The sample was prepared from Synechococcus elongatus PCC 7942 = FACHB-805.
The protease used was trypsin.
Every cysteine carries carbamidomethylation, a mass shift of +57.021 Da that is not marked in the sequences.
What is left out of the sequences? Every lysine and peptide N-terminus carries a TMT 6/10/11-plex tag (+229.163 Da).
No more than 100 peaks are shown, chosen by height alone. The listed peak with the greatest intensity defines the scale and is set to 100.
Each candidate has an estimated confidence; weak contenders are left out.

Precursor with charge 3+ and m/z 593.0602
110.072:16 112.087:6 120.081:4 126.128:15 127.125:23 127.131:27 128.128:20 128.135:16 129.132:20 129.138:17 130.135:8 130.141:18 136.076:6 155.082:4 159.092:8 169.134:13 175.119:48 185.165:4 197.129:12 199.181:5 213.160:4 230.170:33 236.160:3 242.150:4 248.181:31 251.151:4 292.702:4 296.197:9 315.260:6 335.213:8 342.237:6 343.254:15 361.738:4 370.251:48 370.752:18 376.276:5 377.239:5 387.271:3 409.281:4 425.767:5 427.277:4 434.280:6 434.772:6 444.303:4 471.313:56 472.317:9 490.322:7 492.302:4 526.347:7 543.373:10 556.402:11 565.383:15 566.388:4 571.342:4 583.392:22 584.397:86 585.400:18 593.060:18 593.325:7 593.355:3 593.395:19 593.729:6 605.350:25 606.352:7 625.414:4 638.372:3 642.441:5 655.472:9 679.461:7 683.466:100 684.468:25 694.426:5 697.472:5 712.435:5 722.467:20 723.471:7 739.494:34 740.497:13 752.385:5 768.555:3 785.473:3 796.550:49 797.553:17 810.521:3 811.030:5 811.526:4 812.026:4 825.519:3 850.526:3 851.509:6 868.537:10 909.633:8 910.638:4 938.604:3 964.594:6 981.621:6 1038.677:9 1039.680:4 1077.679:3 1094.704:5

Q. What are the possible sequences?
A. LQLVIIEPVVIRR
Probability correct: 0.99

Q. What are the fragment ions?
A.
* 112.09 = R-NH3 immonium
* 126.13 = reporter
* 127.13 = reporter
* 127.13 = reporter
* 128.13 = reporter
* 128.14 = reporter
* 129.13 = reporter
* 129.14 = reporter
* 130.14 = reporter
* 130.14 = reporter
* 169.13 = PV-CO internal
* 175.12 = y1
* 185.17 = LV-CO internal
* 197.13 = PV internal
* 213.16 = LV internal
* 230.17 = whole tag
* 242.15 = QL internal
* 296.20 = PVV internal
* 315.26 = a1
* 343.25 = b1
* 361.74 = y6-NH3^2+
* 370.25 = y6^2+
* 370.75 = y6^2+ M+1
* 409.28 = PVVI internal
* 425.77 = y7-H2O^2+
* 427.28 = y3-NH3
* 434.77 = y7^2+
* 444.30 = y3
* 471.31 = b2
* 472.32 = b2 M+1
* 526.35 = y4-NH3
* 543.37 = y4
* 556.40 = a3
* 565.38 = PVVIR internal
* 566.39 = PVVIR internal M+1
* 584.40 = b3
* 585.40 = b3 M+1
* 593.06 = parent^3+
* 593.40 = parent^3+ M+1
* 593.73 = parent^3+ M+2
* 625.41 = y5-NH3
* 642.44 = y5
* 655.47 = a4
* 683.47 = b4
* 684.47 = b4 M+1
* 722.47 = y6-NH3
* 723.47 = y6-NH3 M+1
* 739.49 = y6
* 740.50 = y6 M+1
* 768.56 = a5
* 796.55 = b5
* 797.55 = b5 M+1
* 850.53 = y7-H2O
* 851.51 = y7-NH3
* 868.54 = y7
* 909.63 = b6
* 910.64 = b6 M+1
* 964.59 = y8-NH3
* 981.62 = y8
* 1038.68 = b7
* 1039.68 = b7 M+1
* 1077.68 = y9-NH3
* 1094.70 = y9

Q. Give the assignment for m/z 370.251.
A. m/z 370.251, ion y6^2+, the last 6 residues (PVVIRR), charge 2+.

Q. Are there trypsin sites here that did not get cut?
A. 1 missed: after R12.